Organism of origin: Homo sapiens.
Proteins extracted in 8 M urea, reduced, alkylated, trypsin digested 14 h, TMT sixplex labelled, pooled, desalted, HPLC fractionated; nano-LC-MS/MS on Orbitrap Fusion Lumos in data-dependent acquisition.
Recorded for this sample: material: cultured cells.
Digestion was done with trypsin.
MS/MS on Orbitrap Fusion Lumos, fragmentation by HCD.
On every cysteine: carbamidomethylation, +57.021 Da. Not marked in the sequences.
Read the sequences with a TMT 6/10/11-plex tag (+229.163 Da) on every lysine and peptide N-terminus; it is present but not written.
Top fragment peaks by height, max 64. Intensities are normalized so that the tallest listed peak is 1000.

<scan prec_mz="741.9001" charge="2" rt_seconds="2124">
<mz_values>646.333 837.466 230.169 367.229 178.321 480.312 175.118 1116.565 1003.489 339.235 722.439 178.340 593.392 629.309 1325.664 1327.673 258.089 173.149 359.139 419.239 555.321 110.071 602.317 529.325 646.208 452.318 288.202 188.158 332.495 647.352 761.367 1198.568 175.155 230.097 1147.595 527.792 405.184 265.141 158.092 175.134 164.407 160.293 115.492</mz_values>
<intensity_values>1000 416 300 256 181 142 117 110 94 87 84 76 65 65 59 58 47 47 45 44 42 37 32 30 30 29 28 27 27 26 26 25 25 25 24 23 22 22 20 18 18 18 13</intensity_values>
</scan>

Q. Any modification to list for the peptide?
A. The answer is no.

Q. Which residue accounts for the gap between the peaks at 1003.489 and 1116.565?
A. gap=113.076; residue=leucine or isoleucine (L/I); residue mass=113.084

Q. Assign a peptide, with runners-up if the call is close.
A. HIIEDPCTLR
P(correct): 99%

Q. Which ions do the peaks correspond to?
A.
| m/z | ion |
|---|---|
| 110.071 | imm H |
| 158.092 | y1-NH3+ |
| 175.118 | y1+ |
| 230.097 | internal PC-CO |
| 230.169 | whole tag |
| 258.089 | internal PC |
| 288.202 | y2+ |
| 339.235 | a1+ |
| 359.139 | internal PCT |
| 367.229 | b1+ |
| 419.239 | b5++ |
| 452.318 | a2+ |
| 480.312 | b2+ |
| 593.392 | b3+ |
| 629.309 | y5-NH3+ |
| 646.333 | y5+ |
| 722.439 | b4+ |
| 761.367 | y6+ |
| 837.466 | b5+ |
| 1003.489 | y8+ |
| 1116.565 | y9+ |